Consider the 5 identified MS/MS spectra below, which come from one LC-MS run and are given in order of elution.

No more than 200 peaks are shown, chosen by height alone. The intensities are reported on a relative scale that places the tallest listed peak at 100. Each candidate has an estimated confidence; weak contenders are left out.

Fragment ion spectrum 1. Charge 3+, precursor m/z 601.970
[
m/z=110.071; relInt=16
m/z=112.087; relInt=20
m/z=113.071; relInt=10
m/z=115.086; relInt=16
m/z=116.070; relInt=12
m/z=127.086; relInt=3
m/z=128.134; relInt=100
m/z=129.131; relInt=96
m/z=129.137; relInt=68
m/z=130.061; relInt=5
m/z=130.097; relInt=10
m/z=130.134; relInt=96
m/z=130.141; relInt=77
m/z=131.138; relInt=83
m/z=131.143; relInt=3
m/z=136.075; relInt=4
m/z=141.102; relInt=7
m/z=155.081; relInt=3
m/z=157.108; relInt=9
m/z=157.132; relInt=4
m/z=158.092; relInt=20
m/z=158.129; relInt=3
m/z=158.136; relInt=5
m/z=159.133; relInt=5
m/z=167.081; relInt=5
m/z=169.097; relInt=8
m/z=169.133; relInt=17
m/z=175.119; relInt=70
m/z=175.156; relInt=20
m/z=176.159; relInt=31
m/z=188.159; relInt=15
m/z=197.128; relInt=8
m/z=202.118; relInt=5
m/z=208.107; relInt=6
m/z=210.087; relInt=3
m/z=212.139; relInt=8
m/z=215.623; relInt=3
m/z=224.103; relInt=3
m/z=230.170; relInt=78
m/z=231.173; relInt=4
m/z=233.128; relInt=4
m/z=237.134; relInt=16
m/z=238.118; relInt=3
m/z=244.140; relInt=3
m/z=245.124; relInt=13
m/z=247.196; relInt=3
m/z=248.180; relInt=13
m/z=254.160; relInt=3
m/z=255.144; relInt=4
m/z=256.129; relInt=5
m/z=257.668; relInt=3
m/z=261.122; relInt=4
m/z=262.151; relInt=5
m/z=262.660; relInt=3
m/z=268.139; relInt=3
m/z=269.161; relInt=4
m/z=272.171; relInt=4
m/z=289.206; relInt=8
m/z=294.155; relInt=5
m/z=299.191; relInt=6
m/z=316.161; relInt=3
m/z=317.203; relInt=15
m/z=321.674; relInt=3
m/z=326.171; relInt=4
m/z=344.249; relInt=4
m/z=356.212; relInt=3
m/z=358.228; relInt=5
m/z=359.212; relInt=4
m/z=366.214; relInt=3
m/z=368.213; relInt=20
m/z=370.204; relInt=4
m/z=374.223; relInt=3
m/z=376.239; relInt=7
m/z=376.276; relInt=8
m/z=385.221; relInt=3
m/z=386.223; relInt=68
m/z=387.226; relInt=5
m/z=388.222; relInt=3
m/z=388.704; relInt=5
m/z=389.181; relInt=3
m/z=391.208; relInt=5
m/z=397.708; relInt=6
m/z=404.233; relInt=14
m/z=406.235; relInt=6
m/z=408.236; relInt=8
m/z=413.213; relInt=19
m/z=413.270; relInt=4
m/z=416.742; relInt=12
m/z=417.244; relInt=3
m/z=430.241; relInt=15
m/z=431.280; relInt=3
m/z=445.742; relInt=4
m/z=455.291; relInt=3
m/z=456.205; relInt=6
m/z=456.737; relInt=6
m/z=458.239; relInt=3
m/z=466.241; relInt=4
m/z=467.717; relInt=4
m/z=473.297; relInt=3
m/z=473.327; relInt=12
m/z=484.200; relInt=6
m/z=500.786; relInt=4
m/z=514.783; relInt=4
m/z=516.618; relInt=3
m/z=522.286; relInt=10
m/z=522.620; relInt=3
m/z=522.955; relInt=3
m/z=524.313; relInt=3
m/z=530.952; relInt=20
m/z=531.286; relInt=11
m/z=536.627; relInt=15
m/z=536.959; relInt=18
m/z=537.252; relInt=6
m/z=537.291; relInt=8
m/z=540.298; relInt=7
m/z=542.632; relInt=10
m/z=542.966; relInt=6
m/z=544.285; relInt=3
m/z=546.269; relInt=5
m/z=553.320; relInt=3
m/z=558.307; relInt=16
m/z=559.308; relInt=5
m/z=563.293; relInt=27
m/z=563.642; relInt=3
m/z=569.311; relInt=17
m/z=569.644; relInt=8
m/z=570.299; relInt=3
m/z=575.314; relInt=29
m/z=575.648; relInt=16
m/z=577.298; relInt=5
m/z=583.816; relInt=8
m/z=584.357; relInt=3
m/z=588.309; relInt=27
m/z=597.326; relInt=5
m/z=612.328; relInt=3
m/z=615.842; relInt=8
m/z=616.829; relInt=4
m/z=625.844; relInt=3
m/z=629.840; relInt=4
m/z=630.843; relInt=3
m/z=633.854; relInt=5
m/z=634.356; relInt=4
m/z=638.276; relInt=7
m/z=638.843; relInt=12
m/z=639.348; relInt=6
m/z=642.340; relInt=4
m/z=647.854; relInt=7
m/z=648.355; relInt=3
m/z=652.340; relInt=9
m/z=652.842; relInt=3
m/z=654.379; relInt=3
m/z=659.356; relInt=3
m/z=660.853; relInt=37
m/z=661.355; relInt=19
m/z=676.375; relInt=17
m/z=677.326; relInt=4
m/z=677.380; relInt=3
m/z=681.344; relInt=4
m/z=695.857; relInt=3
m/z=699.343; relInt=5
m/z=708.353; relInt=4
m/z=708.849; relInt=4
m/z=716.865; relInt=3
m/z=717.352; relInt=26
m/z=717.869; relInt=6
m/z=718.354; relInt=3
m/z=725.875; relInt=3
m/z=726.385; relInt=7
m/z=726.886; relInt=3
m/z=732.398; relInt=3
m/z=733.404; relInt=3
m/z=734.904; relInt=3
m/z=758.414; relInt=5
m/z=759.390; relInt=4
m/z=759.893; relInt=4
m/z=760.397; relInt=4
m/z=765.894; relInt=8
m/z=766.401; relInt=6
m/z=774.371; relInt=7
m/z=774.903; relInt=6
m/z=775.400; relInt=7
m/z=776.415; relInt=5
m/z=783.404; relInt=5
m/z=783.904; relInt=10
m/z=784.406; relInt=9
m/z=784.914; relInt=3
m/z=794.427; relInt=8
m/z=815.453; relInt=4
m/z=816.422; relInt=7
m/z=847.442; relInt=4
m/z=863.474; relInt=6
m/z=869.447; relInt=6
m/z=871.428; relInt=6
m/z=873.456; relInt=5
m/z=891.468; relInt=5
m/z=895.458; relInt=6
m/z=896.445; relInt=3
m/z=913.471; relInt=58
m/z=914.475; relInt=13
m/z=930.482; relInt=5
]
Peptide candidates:
1. [TMT6plex]-SS[Phospho]PGPRPVEGTPASR - 98%
Mods: a TMT 6/10/11-plex tag on the N-terminus and phosphorylation on S2
Molecular formula: C70[13C]4H124N22[15N]O27P
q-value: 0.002
From protein: Chromatin assembly factor 1 subunit B (CHAF1B, Q13112)
Labelled peaks: 175.119 y1; 262.151 y2; 430.241 y4; 215.623 y4++; 588.309 y6; 717.352 y7; 816.422 y8; 913.471 y9; 583.816 y11++; 612.328 y12++; 660.853 y13++; 317.203 b1; 484.200 b2; 638.276 b4; 157.108 y1-H2O; 158.092 y1-NH3; 244.140 y2-H2O; 245.124 y2-NH3; 316.161 y3-NH3; 413.213 y4-NH3; 570.299 y6-H2O; 699.343 y7-H2O; 895.458 y9-H2O; 896.445 y9-NH3; 652.340 y13-NH3++; 386.223 b2-H3PO4; 540.298 b4-H3PO4; 638.843 b11-H3PO4++; 289.206 a1; 456.205 a2; 569.311 prec-H3PO4+++; 238.118 internal GTP-H2O; 256.129 internal GTP; 326.171 internal PVE; 408.236 internal PGPR; 112.087 imm R-NH3; 230.170 cleaved tag; 128.134 reporter ion; 129.131 reporter ion; 129.137 reporter ion; 130.134 reporter ion; 130.141 reporter ion; 131.138 reporter ion; 131.143 reporter ion; 231.173 cleaved tag isotope; 387.226 b2-H3PO4 isotope; 569.644 prec-H3PO4+++ isotope; 639.348 b11-H3PO4++ isotope; 652.842 y13-NH3++ isotope; 661.355 y13++ isotope; 718.354 y7 isotope; 914.475 y9 isotope

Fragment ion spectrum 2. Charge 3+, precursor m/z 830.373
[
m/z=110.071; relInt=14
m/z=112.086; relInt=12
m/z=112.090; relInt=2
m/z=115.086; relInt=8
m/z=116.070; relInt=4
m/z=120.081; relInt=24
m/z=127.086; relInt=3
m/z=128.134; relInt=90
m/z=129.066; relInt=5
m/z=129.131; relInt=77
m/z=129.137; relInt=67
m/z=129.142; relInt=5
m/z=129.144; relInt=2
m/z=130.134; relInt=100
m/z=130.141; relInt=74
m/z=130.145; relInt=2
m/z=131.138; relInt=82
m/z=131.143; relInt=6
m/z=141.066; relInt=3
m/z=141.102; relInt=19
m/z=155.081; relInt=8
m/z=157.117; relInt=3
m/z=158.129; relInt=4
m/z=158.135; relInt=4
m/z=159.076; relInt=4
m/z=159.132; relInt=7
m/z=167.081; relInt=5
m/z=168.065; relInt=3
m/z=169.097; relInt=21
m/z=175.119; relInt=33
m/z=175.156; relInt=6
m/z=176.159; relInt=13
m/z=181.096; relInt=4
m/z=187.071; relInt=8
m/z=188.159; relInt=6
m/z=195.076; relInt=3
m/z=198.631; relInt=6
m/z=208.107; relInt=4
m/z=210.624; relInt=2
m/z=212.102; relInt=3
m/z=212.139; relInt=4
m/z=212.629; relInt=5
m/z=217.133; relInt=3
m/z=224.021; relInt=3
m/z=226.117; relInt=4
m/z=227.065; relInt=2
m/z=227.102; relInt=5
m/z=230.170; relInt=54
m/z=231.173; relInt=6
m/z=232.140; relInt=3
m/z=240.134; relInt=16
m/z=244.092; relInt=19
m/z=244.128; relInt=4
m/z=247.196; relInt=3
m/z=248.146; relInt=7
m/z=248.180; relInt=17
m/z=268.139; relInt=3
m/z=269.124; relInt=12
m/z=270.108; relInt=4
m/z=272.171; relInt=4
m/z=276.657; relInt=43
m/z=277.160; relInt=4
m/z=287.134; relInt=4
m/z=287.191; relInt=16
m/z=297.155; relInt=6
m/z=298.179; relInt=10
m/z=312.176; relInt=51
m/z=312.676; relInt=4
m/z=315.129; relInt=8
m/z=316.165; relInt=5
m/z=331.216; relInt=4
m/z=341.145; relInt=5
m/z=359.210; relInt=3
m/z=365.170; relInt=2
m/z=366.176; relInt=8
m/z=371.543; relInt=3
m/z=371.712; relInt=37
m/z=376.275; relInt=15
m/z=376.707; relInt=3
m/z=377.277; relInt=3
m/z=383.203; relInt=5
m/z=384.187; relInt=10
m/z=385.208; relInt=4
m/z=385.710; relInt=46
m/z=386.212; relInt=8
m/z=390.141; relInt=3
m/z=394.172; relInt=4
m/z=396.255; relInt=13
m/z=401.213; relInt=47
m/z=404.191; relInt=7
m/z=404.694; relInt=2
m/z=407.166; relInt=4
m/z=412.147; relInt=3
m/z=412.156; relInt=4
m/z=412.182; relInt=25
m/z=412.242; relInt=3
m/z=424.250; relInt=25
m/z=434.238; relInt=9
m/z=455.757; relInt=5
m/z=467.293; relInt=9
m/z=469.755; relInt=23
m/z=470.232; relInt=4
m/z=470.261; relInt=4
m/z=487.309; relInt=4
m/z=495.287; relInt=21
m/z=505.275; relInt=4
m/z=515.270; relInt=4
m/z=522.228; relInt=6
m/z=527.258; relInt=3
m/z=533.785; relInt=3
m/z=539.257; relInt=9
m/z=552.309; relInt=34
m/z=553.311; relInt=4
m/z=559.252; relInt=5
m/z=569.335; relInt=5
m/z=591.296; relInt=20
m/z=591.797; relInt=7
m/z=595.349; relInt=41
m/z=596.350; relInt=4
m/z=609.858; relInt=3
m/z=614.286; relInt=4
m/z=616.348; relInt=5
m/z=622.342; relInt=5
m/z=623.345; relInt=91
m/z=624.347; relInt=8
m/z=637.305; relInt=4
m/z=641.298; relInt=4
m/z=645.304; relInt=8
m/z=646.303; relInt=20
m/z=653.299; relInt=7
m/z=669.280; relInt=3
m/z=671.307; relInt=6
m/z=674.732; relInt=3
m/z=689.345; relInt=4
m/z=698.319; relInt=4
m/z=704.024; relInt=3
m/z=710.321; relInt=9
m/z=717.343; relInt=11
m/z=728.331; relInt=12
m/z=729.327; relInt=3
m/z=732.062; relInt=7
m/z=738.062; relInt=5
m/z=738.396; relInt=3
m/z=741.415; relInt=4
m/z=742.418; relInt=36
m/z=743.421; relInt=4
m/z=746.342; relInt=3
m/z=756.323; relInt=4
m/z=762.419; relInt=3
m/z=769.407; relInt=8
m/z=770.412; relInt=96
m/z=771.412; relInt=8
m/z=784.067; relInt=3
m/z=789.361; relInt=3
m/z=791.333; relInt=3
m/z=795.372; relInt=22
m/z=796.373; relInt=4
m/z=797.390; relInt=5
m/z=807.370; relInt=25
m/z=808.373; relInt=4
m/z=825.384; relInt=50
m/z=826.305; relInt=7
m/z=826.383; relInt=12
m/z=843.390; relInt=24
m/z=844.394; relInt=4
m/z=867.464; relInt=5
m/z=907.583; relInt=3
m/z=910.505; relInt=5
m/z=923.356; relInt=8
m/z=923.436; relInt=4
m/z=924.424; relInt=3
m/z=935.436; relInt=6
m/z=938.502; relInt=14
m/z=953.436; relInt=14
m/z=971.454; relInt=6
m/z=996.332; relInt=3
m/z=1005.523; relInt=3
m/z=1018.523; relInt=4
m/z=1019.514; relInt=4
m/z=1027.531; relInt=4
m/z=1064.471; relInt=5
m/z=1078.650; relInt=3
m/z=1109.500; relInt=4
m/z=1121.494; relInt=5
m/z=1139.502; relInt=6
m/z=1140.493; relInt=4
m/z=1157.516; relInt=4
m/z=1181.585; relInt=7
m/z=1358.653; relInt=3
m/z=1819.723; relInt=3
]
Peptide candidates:
1. [TMT6plex]-GHAGAFPAAGDAGEGAPGGGSS[Phospho]PER - 90%
2. [TMT6plex]-GHAGAFPAAGDAGEGAPGGGS[Phospho]SPER - 10%
These differ only in where the modification sits.
Mods: a TMT 6/10/11-plex tag on the N-terminus and phosphorylation on S22
Molecular formula: C98[13C]4H155N31[15N]O39P
From protein: Proline and serine-rich protein 2 (PROSER2, Q86WR7)
Labelled peaks (top candidate): 175.119 y1; 401.213 y3; 826.305 y8; 923.356 y9; 287.191 b1; 424.250 b2; 212.629 b2++; 495.287 b3; 248.146 b3++; 552.309 b4; 276.657 b4++; 623.345 b5; 312.176 b5++; 770.412 b6; 385.710 b6++; 867.464 b7; 434.238 b7++; 938.502 b8; 469.755 b8++; 505.275 b9++; 533.785 b10++; 1181.585 b11; 591.296 b11++; 287.134 y2-NH3; 383.203 y3-H2O; 384.187 y3-NH3; 470.232 y4-H3PO4; 614.286 y6-H3PO4; 671.307 y7-H3PO4; 728.331 y8-H3PO4; 825.384 y9-H3PO4; 953.436 y11-H3PO4; 1139.502 y13-H3PO4; 376.707 b6-H2O++; 396.255 a2; 467.293 a3; 595.349 a5; 742.418 a6; 910.505 a8; 127.086 internal PG-CO; 129.066 internal AG; 141.102 internal PA-CO; 155.081 internal PG; 159.076 internal DA-CO; 169.097 internal PA; 187.071 internal DA; 212.102 internal PGG; 226.117 internal GAP; 227.102 internal PE; 240.134 internal PAA; 244.092 internal AGD; 269.124 internal PGGG; 297.155 internal PAAG; 315.129 internal AAGD; 316.165 internal AFP; 412.182 internal PAAGD; 110.071 imm H; 112.086 imm R-NH3; 120.081 imm F; 230.170 cleaved tag; 128.134 reporter ion; 129.131 reporter ion; 129.137 reporter ion; 129.142 reporter ion; 129.144 reporter ion; 130.134 reporter ion; 130.141 reporter ion; 130.145 reporter ion; 131.138 reporter ion; 131.143 reporter ion; 231.173 cleaved tag isotope; 277.160 b4++ isotope; 312.676 b5++ isotope; 386.212 b6++ isotope; 470.261 b8++ isotope; 553.311 b4 isotope; 591.797 b11++ isotope; 596.350 a5 isotope; 624.347 b5 isotope; 729.327 y8-H3PO4 isotope; 743.421 a6 isotope; 771.412 b6 isotope; 826.383 y9-H3PO4 isotope

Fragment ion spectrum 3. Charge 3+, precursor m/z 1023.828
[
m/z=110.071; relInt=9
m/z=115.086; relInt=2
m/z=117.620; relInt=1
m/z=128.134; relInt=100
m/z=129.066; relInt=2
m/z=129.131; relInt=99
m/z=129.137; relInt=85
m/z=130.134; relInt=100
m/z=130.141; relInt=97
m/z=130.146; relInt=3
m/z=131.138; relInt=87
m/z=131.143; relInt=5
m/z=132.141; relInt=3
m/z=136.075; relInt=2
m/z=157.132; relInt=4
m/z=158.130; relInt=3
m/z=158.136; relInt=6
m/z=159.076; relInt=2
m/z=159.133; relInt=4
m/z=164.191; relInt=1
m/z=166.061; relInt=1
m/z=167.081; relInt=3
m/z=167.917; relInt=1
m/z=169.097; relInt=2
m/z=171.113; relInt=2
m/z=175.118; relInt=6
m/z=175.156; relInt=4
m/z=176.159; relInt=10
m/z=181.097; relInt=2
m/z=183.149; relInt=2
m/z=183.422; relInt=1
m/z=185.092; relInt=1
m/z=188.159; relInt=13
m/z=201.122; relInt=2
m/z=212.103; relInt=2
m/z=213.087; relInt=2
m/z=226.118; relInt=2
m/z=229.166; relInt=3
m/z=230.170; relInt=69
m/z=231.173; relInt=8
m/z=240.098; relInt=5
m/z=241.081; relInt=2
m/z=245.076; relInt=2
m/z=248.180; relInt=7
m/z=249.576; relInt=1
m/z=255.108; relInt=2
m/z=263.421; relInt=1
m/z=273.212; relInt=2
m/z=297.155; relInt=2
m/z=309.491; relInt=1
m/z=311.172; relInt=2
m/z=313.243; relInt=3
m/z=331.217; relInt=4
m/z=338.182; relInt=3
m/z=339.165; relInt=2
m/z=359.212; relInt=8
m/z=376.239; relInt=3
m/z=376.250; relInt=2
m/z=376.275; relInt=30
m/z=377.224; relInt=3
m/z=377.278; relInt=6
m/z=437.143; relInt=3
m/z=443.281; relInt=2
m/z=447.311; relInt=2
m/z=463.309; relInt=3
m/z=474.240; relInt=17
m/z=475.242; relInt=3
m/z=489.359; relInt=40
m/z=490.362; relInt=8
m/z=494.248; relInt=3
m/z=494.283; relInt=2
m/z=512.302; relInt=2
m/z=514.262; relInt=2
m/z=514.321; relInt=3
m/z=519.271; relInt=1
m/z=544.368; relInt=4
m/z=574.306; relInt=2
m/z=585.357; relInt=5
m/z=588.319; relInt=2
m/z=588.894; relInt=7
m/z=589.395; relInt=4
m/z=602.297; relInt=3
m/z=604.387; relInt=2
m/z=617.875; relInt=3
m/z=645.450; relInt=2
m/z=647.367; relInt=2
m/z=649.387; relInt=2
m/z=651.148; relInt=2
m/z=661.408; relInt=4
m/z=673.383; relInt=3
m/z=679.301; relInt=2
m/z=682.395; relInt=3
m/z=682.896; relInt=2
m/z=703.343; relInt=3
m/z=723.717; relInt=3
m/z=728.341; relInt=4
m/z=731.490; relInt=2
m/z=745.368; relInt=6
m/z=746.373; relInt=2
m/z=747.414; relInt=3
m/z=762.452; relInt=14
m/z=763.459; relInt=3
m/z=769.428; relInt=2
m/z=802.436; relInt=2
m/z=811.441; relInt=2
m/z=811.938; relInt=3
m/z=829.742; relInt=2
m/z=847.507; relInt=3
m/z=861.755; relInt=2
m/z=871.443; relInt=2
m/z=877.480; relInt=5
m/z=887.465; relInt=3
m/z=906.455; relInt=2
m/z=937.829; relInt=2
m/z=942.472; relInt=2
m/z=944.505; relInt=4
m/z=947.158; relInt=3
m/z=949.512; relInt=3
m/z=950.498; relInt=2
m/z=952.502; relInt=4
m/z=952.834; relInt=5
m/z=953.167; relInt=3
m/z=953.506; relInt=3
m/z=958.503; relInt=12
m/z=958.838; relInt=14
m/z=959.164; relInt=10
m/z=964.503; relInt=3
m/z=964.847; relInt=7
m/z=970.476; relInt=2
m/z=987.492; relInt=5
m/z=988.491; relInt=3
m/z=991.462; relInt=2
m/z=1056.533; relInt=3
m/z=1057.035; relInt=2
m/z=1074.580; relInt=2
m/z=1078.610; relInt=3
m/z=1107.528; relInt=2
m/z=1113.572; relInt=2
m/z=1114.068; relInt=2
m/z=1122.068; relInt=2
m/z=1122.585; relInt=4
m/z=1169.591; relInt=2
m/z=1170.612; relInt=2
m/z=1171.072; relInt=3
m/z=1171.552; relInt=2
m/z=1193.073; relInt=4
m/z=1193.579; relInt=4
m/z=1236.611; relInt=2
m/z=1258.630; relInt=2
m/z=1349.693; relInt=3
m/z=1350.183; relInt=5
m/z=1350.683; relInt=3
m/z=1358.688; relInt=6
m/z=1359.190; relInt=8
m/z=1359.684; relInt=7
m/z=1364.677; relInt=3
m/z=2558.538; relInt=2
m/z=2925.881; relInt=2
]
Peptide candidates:
1. [TMT6plex]-EN[Deamidated]RDIEIS[Phospho]T[Phospho]EEEK[TMT6plex]DTGDLK[TMT6plex] - 90%
Mods: a TMT 6/10/11-plex tag on the N-terminus, deamidation on N2, phosphorylation on S8, phosphorylation on T9, a TMT 6/10/11-plex tag on K13 and a TMT 6/10/11-plex tag on K19
Molecular formula: C114[13C]12H210N27[15N]3O53P2
From protein: La-related protein 7 (LARP7, Q4G0J3)
Labelled peaks: 376.275 y1; 489.359 y2; 604.387 y3; 661.408 y4; 762.452 y5; 877.480 y6; 617.875 y7++; 682.395 y8++; 811.441 y10++; 359.212 b1; 474.240 b2; 745.368 b4; 987.492 b6; 494.248 b6++; 673.383 y8-H2O++; 802.436 y10-H2O++; 728.341 b4-NH3; 1169.591 b8-H3PO4; 331.217 a1; 514.262 internal RDIE; 230.170 cleaved tag; 128.134 reporter ion; 129.131 reporter ion; 129.137 reporter ion; 130.134 reporter ion; 130.141 reporter ion; 130.146 reporter ion; 131.138 reporter ion; 131.143 reporter ion; 132.141 reporter ion isotope; 231.173 cleaved tag isotope; 377.278 y1 isotope; 475.242 b2 isotope; 490.362 y2 isotope; 682.896 y8++ isotope; 746.373 b4 isotope; 763.459 y5 isotope; 811.938 y10++ isotope; 988.491 b6 isotope

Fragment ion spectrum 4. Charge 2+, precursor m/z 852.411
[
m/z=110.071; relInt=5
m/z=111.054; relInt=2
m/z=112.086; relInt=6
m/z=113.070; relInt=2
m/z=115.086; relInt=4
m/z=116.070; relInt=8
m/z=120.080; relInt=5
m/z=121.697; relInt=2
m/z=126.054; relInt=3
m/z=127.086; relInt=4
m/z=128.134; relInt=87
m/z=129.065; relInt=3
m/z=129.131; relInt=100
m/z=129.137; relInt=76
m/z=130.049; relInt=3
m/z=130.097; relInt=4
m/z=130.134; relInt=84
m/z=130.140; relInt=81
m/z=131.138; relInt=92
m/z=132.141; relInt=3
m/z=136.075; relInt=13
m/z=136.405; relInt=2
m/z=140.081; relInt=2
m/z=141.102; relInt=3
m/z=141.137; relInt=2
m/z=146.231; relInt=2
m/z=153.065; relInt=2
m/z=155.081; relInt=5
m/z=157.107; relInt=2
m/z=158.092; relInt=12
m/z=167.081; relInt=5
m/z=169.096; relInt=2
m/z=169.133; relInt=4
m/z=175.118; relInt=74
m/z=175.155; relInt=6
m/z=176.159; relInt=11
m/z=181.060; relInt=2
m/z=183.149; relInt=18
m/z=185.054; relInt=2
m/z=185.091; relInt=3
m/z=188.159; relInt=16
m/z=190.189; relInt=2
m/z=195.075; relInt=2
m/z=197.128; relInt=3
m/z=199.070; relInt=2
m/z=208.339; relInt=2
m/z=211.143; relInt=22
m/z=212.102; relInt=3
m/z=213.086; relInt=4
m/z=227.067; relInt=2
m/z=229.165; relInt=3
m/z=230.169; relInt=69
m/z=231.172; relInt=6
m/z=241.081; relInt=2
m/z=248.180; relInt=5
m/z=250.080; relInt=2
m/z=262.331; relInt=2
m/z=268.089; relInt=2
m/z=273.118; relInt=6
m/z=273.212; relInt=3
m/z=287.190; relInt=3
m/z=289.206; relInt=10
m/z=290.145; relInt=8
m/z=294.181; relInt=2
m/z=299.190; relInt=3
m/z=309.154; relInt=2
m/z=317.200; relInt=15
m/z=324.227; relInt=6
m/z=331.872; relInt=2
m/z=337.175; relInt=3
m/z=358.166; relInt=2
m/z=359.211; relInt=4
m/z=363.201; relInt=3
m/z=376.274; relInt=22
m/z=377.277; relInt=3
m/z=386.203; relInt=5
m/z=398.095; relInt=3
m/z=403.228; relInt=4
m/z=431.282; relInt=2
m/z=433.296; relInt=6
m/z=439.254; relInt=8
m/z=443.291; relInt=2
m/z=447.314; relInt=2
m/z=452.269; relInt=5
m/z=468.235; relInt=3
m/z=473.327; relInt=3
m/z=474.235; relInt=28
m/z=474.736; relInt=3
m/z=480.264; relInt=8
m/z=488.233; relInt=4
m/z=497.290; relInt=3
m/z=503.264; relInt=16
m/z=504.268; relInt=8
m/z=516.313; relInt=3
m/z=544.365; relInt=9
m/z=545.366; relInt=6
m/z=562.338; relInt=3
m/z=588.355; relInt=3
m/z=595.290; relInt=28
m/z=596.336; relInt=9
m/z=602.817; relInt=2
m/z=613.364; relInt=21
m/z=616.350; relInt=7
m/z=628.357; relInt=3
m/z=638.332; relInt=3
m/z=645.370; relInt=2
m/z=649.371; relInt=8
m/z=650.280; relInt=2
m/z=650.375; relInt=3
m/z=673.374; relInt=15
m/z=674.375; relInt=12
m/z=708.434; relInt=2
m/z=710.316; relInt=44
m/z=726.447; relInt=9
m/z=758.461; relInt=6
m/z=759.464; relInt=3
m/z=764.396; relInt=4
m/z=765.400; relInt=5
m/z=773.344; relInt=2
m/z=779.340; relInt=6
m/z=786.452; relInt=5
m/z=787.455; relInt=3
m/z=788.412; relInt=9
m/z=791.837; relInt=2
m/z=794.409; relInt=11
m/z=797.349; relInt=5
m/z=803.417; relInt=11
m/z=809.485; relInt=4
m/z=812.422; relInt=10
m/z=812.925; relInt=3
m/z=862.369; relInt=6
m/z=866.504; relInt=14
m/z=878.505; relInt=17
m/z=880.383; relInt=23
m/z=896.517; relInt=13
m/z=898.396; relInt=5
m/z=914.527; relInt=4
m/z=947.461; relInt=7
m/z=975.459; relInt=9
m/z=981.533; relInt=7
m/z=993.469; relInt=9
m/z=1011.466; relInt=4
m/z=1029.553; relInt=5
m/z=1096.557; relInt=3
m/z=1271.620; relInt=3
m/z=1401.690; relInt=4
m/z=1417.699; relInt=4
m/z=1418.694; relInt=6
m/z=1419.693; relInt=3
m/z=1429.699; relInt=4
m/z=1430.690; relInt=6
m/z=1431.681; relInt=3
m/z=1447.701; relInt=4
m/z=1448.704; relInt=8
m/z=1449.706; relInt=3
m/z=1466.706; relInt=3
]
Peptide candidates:
1. [TMT6plex]-SYDDST[Phospho]LPLIDR - 98%
Mods: a TMT 6/10/11-plex tag on the N-terminus and phosphorylation on T6
Molecular formula: C68[13C]4H116N16[15N]O28P
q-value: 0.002
From protein: Catenin delta-1 (CTNND1, O60716)
Labelled peaks: 175.118 y1; 290.145 y2; 403.228 y3; 516.313 y4; 613.364 y5; 726.447 y6; 317.200 b1; 480.264 b2; 595.290 b3; 710.316 b4; 797.349 b5; 157.107 y1-H2O; 158.092 y1-NH3; 273.118 y2-NH3; 386.203 y3-NH3; 596.336 y5-NH3; 708.434 y6-H2O; 809.485 y7-H3PO4; 896.517 y8-H3PO4; 779.340 b5-H2O; 880.383 b6-H3PO4; 993.469 b7-H3PO4; 289.206 a1; 452.269 a2; 803.417 prec-H3PO4++; 324.227 internal LPL; 439.254 internal PLID; 112.086 imm R-NH3; 136.075 imm Y; 230.169 cleaved tag; 128.134 reporter ion; 129.131 reporter ion; 129.137 reporter ion; 130.134 reporter ion; 130.140 reporter ion; 131.138 reporter ion; 132.141 reporter ion isotope; 231.172 cleaved tag isotope

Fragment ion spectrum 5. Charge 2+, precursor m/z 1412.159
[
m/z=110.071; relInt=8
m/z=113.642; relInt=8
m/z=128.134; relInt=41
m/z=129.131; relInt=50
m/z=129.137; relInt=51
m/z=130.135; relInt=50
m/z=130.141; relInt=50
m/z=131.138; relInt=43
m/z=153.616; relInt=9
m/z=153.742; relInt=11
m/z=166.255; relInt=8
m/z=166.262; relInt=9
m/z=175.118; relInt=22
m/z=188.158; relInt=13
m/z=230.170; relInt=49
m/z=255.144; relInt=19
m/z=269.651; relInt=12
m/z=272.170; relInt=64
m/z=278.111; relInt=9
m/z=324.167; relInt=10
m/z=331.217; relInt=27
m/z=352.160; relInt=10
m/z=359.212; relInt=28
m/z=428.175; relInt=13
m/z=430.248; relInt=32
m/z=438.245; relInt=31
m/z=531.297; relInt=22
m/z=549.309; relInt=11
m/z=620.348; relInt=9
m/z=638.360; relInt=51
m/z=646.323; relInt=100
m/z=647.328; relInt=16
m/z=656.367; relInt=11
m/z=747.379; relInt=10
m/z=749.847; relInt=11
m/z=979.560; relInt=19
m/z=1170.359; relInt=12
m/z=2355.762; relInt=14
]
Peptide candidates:
1. [TMT6plex]-EATNTTSEPSAPSQDLLDLSPS[Phospho]PR via the M+1 peak - 85%
Mods: a TMT 6/10/11-plex tag on the N-terminus and phosphorylation on S22
Molecular formula: C112[13C]4H190N30[15N]O48P
From protein: TOM1-like protein 1 (TOM1L1, O75674)
Labelled peaks: 175.118 y1; 272.170 y2; 359.212 b1; 430.248 b2; 531.297 b3; 255.144 y2-NH3; 438.245 y4-H3PO4; 638.360 y6-H3PO4; 979.560 y9-H3PO4; 331.217 a1; 428.175 internal PSQD; 230.170 cleaved tag; 128.134 reporter ion; 129.131 reporter ion; 129.137 reporter ion; 130.135 reporter ion; 130.141 reporter ion; 131.138 reporter ion

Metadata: Source organism: Homo sapiens. Digest: trypsin. Instrument: Q Exactive.